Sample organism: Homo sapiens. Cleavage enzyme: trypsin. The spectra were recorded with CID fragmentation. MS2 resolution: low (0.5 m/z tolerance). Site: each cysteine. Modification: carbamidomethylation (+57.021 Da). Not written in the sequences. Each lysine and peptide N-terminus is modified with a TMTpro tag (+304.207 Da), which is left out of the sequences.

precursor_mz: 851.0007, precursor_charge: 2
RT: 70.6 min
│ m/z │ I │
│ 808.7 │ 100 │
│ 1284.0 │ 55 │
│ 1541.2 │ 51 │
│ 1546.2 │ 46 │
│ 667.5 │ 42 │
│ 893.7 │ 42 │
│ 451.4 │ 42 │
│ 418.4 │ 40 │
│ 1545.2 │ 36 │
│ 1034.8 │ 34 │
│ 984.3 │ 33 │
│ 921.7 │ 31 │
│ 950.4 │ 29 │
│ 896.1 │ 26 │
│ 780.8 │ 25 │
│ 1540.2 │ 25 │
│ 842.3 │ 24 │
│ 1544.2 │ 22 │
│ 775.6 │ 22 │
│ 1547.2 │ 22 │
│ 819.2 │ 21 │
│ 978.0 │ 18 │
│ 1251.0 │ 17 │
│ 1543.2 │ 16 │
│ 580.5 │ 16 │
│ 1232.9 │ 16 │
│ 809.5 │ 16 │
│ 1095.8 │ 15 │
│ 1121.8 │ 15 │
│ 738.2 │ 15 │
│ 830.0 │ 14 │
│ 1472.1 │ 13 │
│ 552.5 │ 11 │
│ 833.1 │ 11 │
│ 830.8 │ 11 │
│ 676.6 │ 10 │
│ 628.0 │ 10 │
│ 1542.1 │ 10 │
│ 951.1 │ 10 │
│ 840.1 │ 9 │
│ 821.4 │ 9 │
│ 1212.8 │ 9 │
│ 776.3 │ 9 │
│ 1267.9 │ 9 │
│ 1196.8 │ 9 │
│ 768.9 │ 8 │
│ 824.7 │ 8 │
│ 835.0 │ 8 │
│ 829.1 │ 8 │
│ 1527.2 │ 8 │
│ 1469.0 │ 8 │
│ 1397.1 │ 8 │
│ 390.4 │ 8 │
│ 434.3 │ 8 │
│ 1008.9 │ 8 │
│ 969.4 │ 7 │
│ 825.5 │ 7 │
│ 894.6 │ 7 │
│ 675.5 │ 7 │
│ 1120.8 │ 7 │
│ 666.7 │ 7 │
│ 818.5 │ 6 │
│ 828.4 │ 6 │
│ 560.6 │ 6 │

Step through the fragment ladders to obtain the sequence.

A neutral mass of 1699.987 Da follows from the precursor at m/z 851.0007 with charge 2+.

y ladder as read from the C-terminus, with water plus a proton (19.018) as the base:
y1 451.4: +432.4 = K(+304.21)
y2 580.5: +129.1 = E
y3 667.5: +87.0 = S
y4 780.8: +113.3 = L/I
y5 893.7: +112.9 = L/I
y6 1008.9: +115.2 = D
y7 1095.8: +86.9 = S
y8 1196.8: +101.0 = T
y9 1284.0: +87.2 = S
What is left from the last y ion to MH+: 417.0 = L/I with the terminal +304.21

b series | from N-terminus | start H+ (1.007):
b1 418.4: +417.4 = L/I with the terminal +304.21
b ion 808.7: +390.3 = a stretch of undetermined residues
b ion 921.7: +113.0 = L/I
b ion 1034.8: +113.1 = L/I
b ion 1121.8: +87.0 = S
b ion 1251.0: +129.2 = E
Last b -> MH+ - H2O (whole peptide): 432.0 = K(+304.21)

The matching peptide is ISTSDILSEK; 1699.985 Da is its calculated mass. Note that the steps do not separate L from I.

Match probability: 99%
Assigned peaks:
b5 808.7
y9 1284.0
y3 667.5
y5 893.7
y1 451.4
b1 418.4
b7 1034.8
b6 921.7
y4 780.8
parent-H2O 2+ 842.3
b9 1251.0
y2 580.5
b9-H2O 1232.9
y7 1095.8
b8 1121.8
y8 1196.8
a1 390.4
y1-NH3 434.3
y6 1008.9
y5 13C 894.6
b4-H2O 675.5